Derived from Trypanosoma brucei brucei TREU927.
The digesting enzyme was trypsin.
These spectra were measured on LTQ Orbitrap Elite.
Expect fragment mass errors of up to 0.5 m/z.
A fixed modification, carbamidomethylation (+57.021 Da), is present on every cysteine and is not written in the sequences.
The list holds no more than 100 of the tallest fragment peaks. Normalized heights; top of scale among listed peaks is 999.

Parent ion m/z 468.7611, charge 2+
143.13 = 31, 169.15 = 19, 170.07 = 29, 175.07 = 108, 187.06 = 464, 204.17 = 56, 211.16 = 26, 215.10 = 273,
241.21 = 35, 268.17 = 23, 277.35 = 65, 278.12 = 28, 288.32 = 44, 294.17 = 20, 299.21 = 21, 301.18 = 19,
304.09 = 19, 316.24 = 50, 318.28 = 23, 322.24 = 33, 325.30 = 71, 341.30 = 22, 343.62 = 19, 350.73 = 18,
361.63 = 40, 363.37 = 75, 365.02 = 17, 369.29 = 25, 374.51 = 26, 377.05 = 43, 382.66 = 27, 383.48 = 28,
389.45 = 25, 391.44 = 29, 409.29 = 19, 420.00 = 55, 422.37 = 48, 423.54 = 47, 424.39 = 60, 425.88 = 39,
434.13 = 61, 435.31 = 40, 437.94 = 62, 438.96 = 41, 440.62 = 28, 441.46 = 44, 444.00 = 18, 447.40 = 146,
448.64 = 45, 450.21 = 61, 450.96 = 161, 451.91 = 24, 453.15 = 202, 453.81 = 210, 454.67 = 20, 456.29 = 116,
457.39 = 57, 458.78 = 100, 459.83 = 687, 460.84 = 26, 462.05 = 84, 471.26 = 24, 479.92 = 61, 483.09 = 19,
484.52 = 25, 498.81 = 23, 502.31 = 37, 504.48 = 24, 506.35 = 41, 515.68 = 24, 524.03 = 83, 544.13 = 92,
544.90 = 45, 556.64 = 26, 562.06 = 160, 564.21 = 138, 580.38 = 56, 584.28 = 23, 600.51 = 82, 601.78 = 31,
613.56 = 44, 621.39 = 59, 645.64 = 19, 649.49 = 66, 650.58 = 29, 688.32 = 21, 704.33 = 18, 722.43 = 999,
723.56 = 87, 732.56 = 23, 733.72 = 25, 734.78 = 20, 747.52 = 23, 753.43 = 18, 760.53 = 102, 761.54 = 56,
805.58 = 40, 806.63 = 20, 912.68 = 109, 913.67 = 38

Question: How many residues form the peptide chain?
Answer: The peptide has 8 residues.

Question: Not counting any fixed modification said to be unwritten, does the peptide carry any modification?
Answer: No, there is none to report.

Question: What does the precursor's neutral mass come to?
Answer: (m/z − 1.00728) × 2 = 935.508 Da.

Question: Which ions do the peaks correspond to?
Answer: 175.07 -> y1 | 506.35 -> y4 | 722.43 -> y6 | 215.10 -> b2 | 316.24 -> b3 | 502.31 -> b5 | 187.06 -> a2 | 459.83 -> p-H2O++ | 723.56 -> y6 M+1

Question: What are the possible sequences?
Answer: TITDAFLR
Certainty: 0.99
Other candidates: none close

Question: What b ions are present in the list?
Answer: b2, b3 and b5.

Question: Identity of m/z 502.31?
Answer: m/z 502.31 is identified as b5, representing the first 5 residues (TITDA), charge 1+.

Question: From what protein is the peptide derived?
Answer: Uncharacterized protein (Tb11.55.0016, Q386Z1), residues 369 to 376.